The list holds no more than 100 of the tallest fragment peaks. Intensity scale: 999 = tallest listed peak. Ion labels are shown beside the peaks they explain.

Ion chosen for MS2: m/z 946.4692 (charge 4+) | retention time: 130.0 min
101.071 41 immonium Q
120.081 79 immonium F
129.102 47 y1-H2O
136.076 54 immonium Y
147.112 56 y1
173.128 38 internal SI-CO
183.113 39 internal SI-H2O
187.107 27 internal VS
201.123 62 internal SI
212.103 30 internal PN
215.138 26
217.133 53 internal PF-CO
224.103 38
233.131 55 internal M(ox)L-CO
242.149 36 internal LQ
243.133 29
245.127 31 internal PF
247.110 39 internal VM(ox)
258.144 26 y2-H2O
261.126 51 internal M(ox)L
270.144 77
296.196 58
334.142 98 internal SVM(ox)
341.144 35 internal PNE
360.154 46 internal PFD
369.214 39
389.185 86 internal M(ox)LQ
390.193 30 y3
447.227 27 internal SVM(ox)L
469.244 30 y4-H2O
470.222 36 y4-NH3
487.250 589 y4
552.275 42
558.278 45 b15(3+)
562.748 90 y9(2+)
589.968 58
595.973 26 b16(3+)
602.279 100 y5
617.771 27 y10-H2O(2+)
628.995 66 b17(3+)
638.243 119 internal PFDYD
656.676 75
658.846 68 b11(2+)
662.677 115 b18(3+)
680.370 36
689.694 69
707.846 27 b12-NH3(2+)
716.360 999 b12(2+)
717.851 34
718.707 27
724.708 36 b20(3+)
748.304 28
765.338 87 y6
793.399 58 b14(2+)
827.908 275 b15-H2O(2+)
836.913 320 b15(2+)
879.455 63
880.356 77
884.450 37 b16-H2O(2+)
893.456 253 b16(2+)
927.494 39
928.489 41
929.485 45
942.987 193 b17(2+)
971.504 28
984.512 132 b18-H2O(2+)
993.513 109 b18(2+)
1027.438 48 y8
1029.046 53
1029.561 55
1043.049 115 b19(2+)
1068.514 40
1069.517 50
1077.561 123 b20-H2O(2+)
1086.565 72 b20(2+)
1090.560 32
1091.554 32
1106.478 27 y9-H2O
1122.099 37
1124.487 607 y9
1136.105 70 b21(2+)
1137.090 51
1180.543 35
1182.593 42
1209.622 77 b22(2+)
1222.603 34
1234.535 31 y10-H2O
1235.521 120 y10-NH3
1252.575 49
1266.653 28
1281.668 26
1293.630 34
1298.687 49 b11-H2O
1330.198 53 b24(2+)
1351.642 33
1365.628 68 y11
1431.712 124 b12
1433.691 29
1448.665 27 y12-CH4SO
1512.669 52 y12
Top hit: RYC(cam)VRPNSGIIDPGSIVTVSVM(ox)LQPFDYDPNEK
Est. probability: 99%
Alternative assignments: -
Mods: carbamidomethylation on C3 and oxidation on M22
Calculated monoisotopic mass: 3781.8444 Da
Mass error: +0.9 ppm
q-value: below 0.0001
Source protein: Vesicle-associated membrane protein-associated protein A (Vapa, Q9WV55)
Neutral mass: 3781.848 Da
Stretches of unproven order: R1-I11, P13-G14, L23-Q24, F26-D27, N31-E32

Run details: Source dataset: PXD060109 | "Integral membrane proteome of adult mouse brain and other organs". In terms of species, the sample is from Mus musculus. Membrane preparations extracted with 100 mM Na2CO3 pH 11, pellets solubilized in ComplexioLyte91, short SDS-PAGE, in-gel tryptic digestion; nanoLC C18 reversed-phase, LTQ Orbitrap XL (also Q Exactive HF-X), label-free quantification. Digestion was done with trypsin.